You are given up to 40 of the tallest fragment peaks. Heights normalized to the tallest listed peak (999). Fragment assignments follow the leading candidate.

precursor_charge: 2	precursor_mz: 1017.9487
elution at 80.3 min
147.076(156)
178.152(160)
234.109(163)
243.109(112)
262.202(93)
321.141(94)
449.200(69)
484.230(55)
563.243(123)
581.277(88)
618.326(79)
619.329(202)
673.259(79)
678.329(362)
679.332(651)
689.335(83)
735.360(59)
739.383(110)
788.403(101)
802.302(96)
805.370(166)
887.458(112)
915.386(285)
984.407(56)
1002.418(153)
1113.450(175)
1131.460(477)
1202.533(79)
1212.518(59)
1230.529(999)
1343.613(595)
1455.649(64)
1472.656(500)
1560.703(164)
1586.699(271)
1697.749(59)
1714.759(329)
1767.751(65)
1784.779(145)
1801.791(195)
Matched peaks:
147.076: y1 +Q
234.109: y2 +S
321.141: y3 +S
449.200: y4 +Q
563.243: y5 +N
805.370: y7 +LE
673.259: b6
802.302: b7 +E
915.386: b8 +L
1002.418: b9 +S
1131.460: b10 +E
1230.529: b11 +V
1343.613: b12 +L
1472.656: b13 +E
1586.699: b14 +N
1714.759: b15 +Q
1801.791: b16 +S
984.407: b9-H2O
1113.450: b10-H2O
1212.518: b11-H2O
1784.779: b16-NH3
1202.533: a11
243.109: internal NQ
Sequences that fit:
#1 HSGFEDELSEVLENQSSQ | 0.99
Calculated mass: 2033.8814 Da; Cleavages seen: 12 of 17; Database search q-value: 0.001; Source protein: Chromogranin-A (CHGA, P10645); Position in protein: 97-114; Species: Homo sapiens; Precursor neutral mass: 2033.883 Da

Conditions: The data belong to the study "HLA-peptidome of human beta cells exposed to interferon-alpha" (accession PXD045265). The sample analysed here came from Homo sapiens. Immunopeptidomics of the human ECN90 beta-cell line, resting or exposed to interferon-alpha, to see how the cytokine changes the HLA class I peptide repertoire. Only interferon-alpha-treated runs are present in this subset, with biological replicates split into odd and even HPLC fractions. The sample: strain: ECN90 beta-cell line; material: pancreatic beta cells; treatment: interferon-alpha; fraction: odd HPLC fractions pool. Digestion: none; peptides measured without protease treatment. MS used: Q Exactive HF.